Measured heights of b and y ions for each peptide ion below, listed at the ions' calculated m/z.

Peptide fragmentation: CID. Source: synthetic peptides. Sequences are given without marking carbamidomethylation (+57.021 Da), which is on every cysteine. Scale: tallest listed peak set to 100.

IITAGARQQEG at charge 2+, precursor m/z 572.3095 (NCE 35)
205.08 (2%) y2
227.18 (10%) b2
328.22 (9%) b3
333.14 (4%) y3
344.67 (1%) y6²⁺
373.18 (2%) y7²⁺
399.26 (7%) b4
406.24 (1%) b8²⁺
408.70 (2%) y8²⁺
456.28 (8%) b5
459.23 (32%) y9²⁺
461.20 (12%) y4
470.27 (7%) b9²⁺
515.77 (11%) y10²⁺
527.32 (12%) b6
534.79 (100%) b10²⁺
617.30 (18%) y5
683.42 (9%) b7
688.34 (10%) y6
745.36 (30%) y7
811.48 (11%) b8
816.40 (21%) y8
917.44 (53%) y9
939.54 (17%) b9
1030.53 (1%) y10

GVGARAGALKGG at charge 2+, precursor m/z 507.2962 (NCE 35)
157.10 (1%) b2
261.16 (8%) y3
374.24 (3%) y4
429.25 (12%) y10²⁺
441.26 (12%) b5
469.78 (33%) b11²⁺
478.79 (1%) y11²⁺
569.32 (3%) b7
573.34 (1%) y7
640.35 (15%) b8
729.44 (2%) y8
753.44 (100%) b9
857.50 (6%) y10
881.53 (3%) b10

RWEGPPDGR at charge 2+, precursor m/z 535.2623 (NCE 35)
175.12 (1%) y1
232.14 (63%) y2
343.19 (2%) b2
472.23 (13%) b3
529.25 (3%) b4
598.29 (13%) y6
727.34 (2%) y7
838.38 (100%) b7
895.41 (2%) b8
913.42 (5%) y8

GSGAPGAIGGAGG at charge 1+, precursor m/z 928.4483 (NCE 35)
318.14 (2%) y5
427.19 (1%) b6
431.22 (5%) y6
498.23 (7%) b7
502.26 (3%) y7
559.28 (1%) y8
611.31 (27%) b8
656.34 (100%) y9
668.34 (10%) b9
725.36 (9%) b10
796.39 (58%) b11
853.42 (31%) b12
871.43 (1%) y12

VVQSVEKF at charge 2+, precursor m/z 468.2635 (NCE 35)
166.09 (19%) y1
199.14 (37%) b2
294.18 (15%) y2
327.20 (23%) b3
369.20 (39%) y6²⁺
385.72 (15%) b7²⁺
414.23 (6%) b4
418.73 (7%) y7²⁺
423.22 (25%) y3
513.30 (13%) b5
522.29 (10%) y4
609.32 (56%) y5
642.35 (21%) b6
737.38 (100%) y6
770.44 (33%) b7
836.45 (5%) y7

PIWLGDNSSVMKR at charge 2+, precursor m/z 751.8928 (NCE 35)
303.21 (2%) y2
397.22 (23%) b3
411.22 (2%) y7²⁺
434.25 (6%) y3
497.24 (8%) y9²⁺
510.31 (13%) b4
533.32 (4%) y4
553.78 (6%) y10²⁺
567.33 (4%) b5
620.35 (6%) y5
646.82 (100%) y11²⁺
664.84 (1%) b12²⁺
682.36 (18%) b6
703.37 (14%) y12²⁺
707.39 (11%) y6
796.40 (2%) b7
821.43 (32%) y7
883.43 (2%) b8
936.46 (14%) y8
993.48 (95%) y9
1069.53 (2%) b10
1106.56 (36%) y10
1200.57 (2%) b11
1292.64 (19%) y11
1328.67 (4%) b12